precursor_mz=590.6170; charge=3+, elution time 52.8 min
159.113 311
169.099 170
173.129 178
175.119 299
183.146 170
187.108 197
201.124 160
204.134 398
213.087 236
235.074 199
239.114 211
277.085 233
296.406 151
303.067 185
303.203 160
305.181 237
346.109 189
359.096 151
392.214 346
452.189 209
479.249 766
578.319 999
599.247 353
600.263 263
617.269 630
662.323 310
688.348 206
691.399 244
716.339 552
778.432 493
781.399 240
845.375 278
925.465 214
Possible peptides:
1. HTGSSFVEM(+15.99)SIVSSTGK | 99%
Modifications: oxidation on M9
Chemical formula: C74H120N20O28S
Precursor error: -0.6 ppm
Cleavages seen: 11 of 16
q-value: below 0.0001
Organism: Cupriavidus metallidurans
Neutral mass: 1768.829 Da
Order not fixed by the main ion series: H1-T2, G3-F6, G16-K17
Identified fragments:
204.134: y2+ +GK
305.181: y3+ +T
392.214: y4+ +S
479.249: y5+ +S
578.319: y6+ +V
691.399: y7+ +I
778.432: y8+ +S
925.465: y9+ +M(+15.99)
239.114: b2+ +HT
617.269: b6+
716.339: b7+ +V
845.375: b8+ +E
187.108: y2-NH3+
452.189: b5-H2O+
173.129: internal-SI-CO
201.124: internal-SI
235.074: internal-M(+15.99)S
277.085: internal-EM(+15.99)

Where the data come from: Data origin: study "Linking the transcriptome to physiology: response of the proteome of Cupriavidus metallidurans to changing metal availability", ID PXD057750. Sample organism: Cupriavidus metallidurans CH34. Sample details: medium: Tris-buffered mineral salt medium with sodium gluconate. Proteolysis: trypsin. Setup: Orbitrap Exploris 480, HCD.